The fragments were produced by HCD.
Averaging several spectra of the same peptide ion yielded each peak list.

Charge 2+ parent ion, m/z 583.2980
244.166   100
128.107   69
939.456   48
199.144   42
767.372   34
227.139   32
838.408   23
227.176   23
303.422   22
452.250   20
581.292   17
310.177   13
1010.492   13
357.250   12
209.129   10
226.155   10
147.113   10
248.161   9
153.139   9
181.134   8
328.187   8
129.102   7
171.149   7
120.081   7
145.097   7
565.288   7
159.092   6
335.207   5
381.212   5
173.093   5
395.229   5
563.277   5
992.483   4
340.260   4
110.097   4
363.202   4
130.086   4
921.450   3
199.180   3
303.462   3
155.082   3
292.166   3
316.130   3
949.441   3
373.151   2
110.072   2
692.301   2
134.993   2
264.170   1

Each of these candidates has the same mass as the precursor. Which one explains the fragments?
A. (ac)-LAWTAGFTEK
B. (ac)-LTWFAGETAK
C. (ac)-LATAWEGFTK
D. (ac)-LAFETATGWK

(ac)-LATAWEGFTK, listed as C. Count of matched b and y ions: 5 for A, 2 for B, 11 for C and 4 for D.

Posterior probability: 0.99
Marked peaks: {"120.081": "F immonium", "128.107": "a1", "129.102": "y1-H2O", "130.086": "y1-NH3", "145.097": "AT-CO internal", "147.113": "y1", "155.082": "AT-H2O internal", "159.092": "W immonium", "173.093": "AT internal", "199.144": "a2", "209.129": "b2-H2O", "227.139": "b2", "248.161": "y2", "310.177": "b3-H2O", "316.130": "WE internal", "328.187": "b3", "373.151": "WEG internal", "381.212": "b4-H2O", "395.229": "y3", "452.250": "y4", "563.277": "y5-H2O", "581.292": "y5", "767.372": "y6", "838.408": "y7", "921.450": "y8-H2O", "939.456": "y8", "992.483": "y9-H2O", "1010.492": "y9"}